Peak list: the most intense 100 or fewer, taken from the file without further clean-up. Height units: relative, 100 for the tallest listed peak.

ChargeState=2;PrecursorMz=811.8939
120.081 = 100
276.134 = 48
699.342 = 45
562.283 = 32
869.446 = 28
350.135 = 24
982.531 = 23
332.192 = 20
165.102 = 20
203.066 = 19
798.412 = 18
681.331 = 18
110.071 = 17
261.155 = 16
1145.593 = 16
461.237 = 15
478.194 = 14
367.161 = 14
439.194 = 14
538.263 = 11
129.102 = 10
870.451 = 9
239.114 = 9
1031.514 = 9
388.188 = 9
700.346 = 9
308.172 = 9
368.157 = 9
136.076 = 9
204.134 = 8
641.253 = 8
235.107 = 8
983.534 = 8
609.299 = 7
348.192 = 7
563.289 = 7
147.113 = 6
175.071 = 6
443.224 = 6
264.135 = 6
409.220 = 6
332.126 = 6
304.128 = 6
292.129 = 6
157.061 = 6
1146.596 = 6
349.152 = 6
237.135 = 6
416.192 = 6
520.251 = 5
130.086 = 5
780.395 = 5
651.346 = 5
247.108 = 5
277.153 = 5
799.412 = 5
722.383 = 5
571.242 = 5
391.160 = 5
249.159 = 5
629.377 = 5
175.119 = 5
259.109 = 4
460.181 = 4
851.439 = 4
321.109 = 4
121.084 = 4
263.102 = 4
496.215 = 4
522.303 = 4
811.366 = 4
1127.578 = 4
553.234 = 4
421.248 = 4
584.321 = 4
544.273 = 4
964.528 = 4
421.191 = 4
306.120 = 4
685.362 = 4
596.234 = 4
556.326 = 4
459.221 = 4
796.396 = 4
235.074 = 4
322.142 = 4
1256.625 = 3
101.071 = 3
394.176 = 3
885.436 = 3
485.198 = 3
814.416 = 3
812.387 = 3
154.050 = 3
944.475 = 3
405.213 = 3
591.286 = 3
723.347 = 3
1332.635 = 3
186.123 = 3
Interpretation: SDFQYLAVHTEAGGK [99%]
Chemical formula: C72H107N19O24; Mass error: -0.2 ppm; Explained intensity: 76%
Fragment annotation:
m/z 147.113: y(1)
m/z 204.134: y(2)
m/z 261.155: y(3)
m/z 332.192: y(4)
m/z 461.237: y(5)
m/z 562.283: y(6)
m/z 699.342: y(7)
m/z 798.412: y(8)
m/z 869.446: y(9)
m/z 982.531: y(10)
m/z 1145.593: y(11)
m/z 203.066: b(2)
m/z 350.135: b(3)
m/z 478.194: b(4)
m/z 641.253: b(5)
m/z 129.102: y(1)-H2O
m/z 130.086: y(1)-NH3
m/z 186.123: y(2)-H2O
m/z 443.224: y(5)-H2O
m/z 544.273: y(6)-H2O
m/z 681.331: y(7)-H2O
m/z 780.395: y(8)-H2O
m/z 851.439: y(9)-H2O
m/z 964.528: y(10)-H2O
m/z 1127.578: y(11)-H2O
m/z 1256.625: y(12)-NH3
m/z 332.126: b(3)-H2O
m/z 460.181: b(4)-H2O
m/z 175.071: a(2)
m/z 322.142: a(3)
m/z 235.107: internal DF-CO
m/z 237.135: internal VH
m/z 239.114: internal HT
m/z 249.159: internal YL-CO
m/z 263.102: internal DF
m/z 264.135: internal QY-CO
m/z 276.134: internal FQ
m/z 277.153: internal YL
m/z 292.129: internal QY
m/z 308.172: internal AVH
m/z 348.192: internal YLA
m/z 368.157: internal HTE
m/z 391.160: internal DFQ
m/z 405.213: internal QYL
m/z 409.220: internal AVHT
m/z 439.194: internal FQY
m/z 101.071: Q immonium
m/z 110.071: H immonium
m/z 120.081: F immonium
m/z 136.076: Y immonium
m/z 121.084: F immonium 13C
m/z 563.289: y(6) 13C
m/z 700.346: y(7) 13C
m/z 799.412: y(8) 13C
m/z 870.451: y(9) 13C
m/z 983.534: y(10) 13C
m/z 1146.596: y(11) 13C

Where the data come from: Sample conditions: run type: standard. The data were collected using HCD fragmentation. The peptides are synthetic standards.